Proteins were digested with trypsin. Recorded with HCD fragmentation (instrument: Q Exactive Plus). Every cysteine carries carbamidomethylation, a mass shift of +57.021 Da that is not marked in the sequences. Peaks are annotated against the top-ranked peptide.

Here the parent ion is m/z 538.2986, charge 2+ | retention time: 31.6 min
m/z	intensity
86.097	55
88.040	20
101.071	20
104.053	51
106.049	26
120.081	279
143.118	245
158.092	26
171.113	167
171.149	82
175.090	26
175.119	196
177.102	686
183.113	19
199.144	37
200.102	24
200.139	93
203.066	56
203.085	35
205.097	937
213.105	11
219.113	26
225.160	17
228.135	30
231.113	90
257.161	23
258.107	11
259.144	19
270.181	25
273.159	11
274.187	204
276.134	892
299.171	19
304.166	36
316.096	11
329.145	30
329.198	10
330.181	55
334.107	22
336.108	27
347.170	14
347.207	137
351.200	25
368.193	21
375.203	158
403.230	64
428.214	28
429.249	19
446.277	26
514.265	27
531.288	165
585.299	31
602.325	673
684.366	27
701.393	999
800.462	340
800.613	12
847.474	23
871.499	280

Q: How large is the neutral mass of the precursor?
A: 1074.583 Da, which is the difference m/z − 1.00728 multiplied by 2.

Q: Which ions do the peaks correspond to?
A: 701.393: y6, 205.097: b2, 276.134: b3, 177.102: a2, 602.325: y5, 800.462: y7, 871.499: y8, 120.081: Imm-F, 143.118: int(AV-CO), 274.187: y2, 175.119: y1, 171.113: int(AV), 531.288: y4, 375.203: b4, 347.207: a4, 171.149: int(VV-CO), 403.230: y3, 199.144: int(VV), 585.299: y5-NH3, 329.145: int(AQE), 428.214: int(VAQE), 684.366: y6-NH3, 514.265: y4-NH3, 219.113: int(FA), 158.092: y1-NH3, 351.200: y6++, 270.181: int(AVV), 200.102: int(AQ), 257.161: y2-NH3, 101.071: Imm-Q, 299.171: int(VAQ), 258.107: int(QE)

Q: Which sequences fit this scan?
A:
- GFAVVAQEVR (99%)